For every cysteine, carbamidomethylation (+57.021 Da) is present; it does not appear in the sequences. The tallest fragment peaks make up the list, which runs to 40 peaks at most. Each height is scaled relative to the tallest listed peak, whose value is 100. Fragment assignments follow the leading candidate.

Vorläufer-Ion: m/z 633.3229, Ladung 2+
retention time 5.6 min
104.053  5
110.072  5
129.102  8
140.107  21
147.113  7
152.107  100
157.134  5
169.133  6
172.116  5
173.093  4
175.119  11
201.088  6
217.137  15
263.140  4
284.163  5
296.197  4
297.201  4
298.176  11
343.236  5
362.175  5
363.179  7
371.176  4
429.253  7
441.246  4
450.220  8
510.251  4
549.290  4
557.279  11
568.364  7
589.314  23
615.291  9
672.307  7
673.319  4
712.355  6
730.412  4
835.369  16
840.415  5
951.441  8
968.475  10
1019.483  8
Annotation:
129.102,y1-H2O
147.113,y1
298.176,b2
450.220,y4
549.290,y5
712.355,y6
840.415,y7
951.441,y8-NH3
968.475,y8
Top candidate: TK[Crotonyl]QQYVSSEK (prob. 0.99)
Mods: crotonylation on K2
Elemental formula: C55H88N14O20
Calculated monoisotopic mass: 1264.6299 Da
Share of listed intensity explained: 17%
Residues whose order the peaks leave open: T1-K2, S7-E9

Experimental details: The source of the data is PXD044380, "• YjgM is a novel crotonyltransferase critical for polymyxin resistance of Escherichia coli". Sample origin: Escherichia coli. Sample conditions: material: whole-cell protein; genotype: wild type; extract: crotonyl-lysine peptide enrichment. The digestion used trypsin. Setup: Q Exactive, HCD.